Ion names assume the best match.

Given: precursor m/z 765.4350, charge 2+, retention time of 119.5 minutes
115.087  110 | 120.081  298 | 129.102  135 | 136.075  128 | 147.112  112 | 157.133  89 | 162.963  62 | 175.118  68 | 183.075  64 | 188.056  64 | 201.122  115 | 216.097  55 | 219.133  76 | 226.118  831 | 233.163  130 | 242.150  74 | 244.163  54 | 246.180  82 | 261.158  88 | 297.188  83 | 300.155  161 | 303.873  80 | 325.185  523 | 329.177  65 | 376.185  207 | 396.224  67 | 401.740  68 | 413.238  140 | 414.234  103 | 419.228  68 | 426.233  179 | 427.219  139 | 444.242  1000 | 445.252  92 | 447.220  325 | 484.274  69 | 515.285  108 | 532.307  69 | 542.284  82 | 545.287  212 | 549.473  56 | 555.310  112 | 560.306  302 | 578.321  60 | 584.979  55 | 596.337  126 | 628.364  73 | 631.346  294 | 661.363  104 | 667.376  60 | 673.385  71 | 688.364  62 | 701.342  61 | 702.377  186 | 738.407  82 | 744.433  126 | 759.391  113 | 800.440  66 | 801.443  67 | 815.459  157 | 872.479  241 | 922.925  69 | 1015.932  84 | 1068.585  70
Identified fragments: 219.133: y2+ | 444.242: y4+ | 545.287: y5+ | 261.158: b2+ | 376.185: b3+ | 447.220: b4+ | 560.306: b5+ | 673.385: b6+ | 744.433: b7+ | 815.459: b8+ | 872.479: b9+ | 201.122: y2-H2O+ | 329.177: y3-H2O+ | 426.233: y4-H2O+ | 427.219: y4-NH3+ | 233.163: a2+ | 419.228: a4+ | 532.307: a5+ | 226.118: internal PQ | 242.150: internal AGI | 300.155: internal IDA | 325.185: internal PQV | 413.238: internal IDAL | 120.081: immonium F
Likeliest peptide: FIDALLAAGITPQVT
Assignment confidence: 0.99
Other possibilities: none in contention
Modifications: none | Molecular formula: C71H116N16O21 | Precursor error: +3.5 ppm | Explained intensity: 61% | Bonds covered: 11 of 14 | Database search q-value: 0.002 | Protein: Lactase/phlorizin hydrolase (Lct, F8VPT3) | Protein positions: 1480-1494 | Specificity: one end was not made by the enzyme | Order not fixed by the main ion series: F1-I2, P12-Q13, V14-T15

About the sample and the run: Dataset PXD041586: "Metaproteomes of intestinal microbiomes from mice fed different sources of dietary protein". Sample details: strain: C57BL/6J; material: feces; treatment: 20% casein protein diet. The sample was digested using trypsin. The mass spectrometer used was Q Exactive HF, with HCD as the fragmentation method.